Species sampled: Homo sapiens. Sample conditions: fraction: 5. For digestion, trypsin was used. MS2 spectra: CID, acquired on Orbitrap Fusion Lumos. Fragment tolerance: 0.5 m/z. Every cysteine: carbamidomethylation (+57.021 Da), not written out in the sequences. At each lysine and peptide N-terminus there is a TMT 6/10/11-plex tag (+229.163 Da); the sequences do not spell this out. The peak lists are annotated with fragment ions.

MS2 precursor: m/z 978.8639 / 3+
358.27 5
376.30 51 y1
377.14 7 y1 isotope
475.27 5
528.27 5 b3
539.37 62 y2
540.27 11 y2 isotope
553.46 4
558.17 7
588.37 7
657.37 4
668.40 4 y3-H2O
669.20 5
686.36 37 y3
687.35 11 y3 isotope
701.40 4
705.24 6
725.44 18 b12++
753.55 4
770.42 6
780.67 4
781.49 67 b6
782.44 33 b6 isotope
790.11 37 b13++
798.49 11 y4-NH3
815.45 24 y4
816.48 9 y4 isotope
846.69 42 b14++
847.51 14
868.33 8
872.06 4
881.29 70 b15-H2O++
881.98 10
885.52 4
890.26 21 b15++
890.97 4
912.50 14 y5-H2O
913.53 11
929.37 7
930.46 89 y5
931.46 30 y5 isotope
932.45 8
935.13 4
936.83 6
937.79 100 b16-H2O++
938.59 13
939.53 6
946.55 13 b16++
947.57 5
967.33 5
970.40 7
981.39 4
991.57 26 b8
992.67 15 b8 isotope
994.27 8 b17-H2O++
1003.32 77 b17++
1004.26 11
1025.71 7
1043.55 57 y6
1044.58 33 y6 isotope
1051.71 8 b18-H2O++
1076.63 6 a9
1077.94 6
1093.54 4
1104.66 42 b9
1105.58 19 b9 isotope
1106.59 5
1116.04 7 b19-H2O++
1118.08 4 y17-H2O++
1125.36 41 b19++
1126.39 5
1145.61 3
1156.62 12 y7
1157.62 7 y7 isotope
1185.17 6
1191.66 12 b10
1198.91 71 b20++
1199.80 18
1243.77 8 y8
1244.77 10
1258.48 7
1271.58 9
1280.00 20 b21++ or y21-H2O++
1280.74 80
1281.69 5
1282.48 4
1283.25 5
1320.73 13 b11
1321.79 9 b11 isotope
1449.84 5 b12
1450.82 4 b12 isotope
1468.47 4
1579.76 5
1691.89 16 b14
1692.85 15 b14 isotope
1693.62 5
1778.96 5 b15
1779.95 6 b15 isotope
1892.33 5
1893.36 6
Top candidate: QGLN(-17.03)GVPILSEEELSLLDEFYK
Est. probability: 70%